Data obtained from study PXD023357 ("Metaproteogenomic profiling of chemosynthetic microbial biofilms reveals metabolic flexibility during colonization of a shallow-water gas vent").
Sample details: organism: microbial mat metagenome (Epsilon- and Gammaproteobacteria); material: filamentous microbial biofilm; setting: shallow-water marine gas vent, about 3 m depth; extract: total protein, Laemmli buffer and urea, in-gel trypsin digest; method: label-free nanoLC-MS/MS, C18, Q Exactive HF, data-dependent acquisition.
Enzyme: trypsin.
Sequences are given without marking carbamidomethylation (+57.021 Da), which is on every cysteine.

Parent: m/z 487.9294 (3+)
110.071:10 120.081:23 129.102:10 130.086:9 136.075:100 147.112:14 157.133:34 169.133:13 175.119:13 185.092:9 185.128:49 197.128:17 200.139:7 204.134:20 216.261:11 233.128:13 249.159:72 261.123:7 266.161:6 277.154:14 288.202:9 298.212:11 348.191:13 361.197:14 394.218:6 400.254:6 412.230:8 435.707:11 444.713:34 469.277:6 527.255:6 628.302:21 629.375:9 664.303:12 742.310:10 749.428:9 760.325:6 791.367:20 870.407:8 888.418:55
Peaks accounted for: 147.11 [y1 +K] | 412.23 [y3 +QH] | 527.26 [y4 +D] | 628.30 [y5 +T] | 791.37 [y6 +Y] | 888.42 [y7 +P] | 444.71 [y7(2+)] | 277.15 [b2 +YL] | 348.19 [b3 +A] | 129.10 [y1-H2O] | 130.09 [y1-NH3] | 266.16 [y2-H2O] | 394.22 [y3-H2O] | 870.41 [y7-H2O] | 435.71 [y7-H2O(2+)] | 249.16 [a2] | 157.13 [int(LA-CO)] | 185.13 [int(LA)] | 233.13 [int(PY-CO)] | 261.12 [int(PY)] | 298.21 [int(LAL)] | 742.31 [int(PYTDQH)] | 110.07 [immonium H] | 136.08 [immonium Y]
Suggested sequence: YLALLPYTDQHK
Certainty: very strong, 99%
Mods: none; Chemical formula: C69H104N16O19; Theoretical neutral mass: 1460.7664 Da; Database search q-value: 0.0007